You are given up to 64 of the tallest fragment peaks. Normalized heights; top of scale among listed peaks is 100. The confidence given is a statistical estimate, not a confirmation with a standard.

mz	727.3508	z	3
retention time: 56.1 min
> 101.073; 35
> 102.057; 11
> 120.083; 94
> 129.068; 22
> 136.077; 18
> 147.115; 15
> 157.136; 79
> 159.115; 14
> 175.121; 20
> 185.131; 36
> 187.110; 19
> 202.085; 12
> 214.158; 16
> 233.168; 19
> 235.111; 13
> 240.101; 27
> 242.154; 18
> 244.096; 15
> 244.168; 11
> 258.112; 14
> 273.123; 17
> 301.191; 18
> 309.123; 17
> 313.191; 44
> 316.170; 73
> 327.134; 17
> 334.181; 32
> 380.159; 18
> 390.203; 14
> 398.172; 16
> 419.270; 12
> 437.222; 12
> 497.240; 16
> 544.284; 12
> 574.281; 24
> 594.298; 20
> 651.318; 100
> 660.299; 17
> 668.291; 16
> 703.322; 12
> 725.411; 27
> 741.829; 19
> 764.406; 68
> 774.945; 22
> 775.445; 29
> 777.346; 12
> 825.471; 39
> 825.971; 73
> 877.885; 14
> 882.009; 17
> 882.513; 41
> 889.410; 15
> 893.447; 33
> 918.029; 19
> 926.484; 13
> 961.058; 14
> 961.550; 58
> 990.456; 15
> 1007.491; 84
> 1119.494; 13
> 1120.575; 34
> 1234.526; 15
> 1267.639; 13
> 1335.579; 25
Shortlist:
1. AIQLSNAFTDTEWEHFDR (98%)
PTMs: none
Formula: C97H138N26O32
Theoretical neutral mass: 2178.9970 Da
Share of listed intensity explained: 30%
Cleavages seen: 13 of 17
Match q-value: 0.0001
Measured neutral mass: 2179.031 Da
Residues whose order the peaks leave open: A1-I2, S5-N6, T11-E12, F16-D17
Identified fragments: y1 (175.12); y3 (437.22); y4 (574.28); y5 (703.32); y6 (889.41); y8 (1119.49); y9 (1234.53); y10 (1335.58); y10++ (668.29); y11++ (741.83); y12++ (777.35); y14++ (877.89); b2 (185.13); b3 (313.19); y2-NH3 (273.12); a2 (157.14); imm(Q) (101.07); imm(E) (102.06); imm(F) (120.08)

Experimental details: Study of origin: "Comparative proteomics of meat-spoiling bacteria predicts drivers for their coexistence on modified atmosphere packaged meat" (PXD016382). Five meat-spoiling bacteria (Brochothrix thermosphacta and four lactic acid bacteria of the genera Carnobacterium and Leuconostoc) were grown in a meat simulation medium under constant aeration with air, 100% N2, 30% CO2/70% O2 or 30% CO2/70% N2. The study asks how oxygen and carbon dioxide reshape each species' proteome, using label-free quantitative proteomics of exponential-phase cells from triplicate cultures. The sample: material: bacterial cells; medium: meat simulation medium; time: exponential growth phase. The protease here was trypsin. Spectra from Q Exactive HF-X, fragmentation method HCD.